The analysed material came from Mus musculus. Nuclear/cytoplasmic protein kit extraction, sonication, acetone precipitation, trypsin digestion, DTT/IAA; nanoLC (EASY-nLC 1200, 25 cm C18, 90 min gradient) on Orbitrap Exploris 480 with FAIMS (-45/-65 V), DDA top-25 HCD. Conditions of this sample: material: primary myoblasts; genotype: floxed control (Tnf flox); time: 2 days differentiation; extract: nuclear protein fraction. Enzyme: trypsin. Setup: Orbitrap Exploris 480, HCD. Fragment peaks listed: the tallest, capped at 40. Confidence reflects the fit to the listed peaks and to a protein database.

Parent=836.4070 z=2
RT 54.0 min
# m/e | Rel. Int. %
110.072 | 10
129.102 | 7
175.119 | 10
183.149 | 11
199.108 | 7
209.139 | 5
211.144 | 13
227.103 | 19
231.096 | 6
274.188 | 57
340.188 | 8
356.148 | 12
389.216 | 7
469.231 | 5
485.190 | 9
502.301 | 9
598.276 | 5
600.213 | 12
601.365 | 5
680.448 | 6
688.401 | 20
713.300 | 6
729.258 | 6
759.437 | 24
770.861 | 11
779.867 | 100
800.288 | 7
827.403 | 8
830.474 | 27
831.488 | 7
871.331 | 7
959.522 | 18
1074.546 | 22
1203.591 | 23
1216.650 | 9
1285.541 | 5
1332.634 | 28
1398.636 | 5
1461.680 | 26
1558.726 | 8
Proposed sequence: IPEEEDEAASVLDVR
Confidence: high
Theoretical neutral mass: 1670.7999 Da; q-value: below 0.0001; Protein match: REST corepressor 1 (Rcor1, Q8CFE3); Location: 461-475; Residues the ladder does not order: none
Assignments:
  175.119 y1
  183.149 a2
  199.108 int PE-28
  211.144 b2
  227.103 int PE
  274.188 y2
  340.188 b3
  356.148 int PEE
  389.216 y3
  469.231 b4
  485.190 int PEEE
  502.301 y4
  598.276 b5
  600.213 int PEEED
  601.365 y5
  688.401 y6
  713.300 b6
  729.258 int PEEEDE
  759.437 y7
  770.861 y14-18^2+
  779.867 y14^2+
  827.403 precursor-18^2+
  830.474 y8
  959.522 y9
  1074.546 y10
  1203.591 y11
  1332.634 y12
  1398.636 b13
  1461.680 y13
  1558.726 y14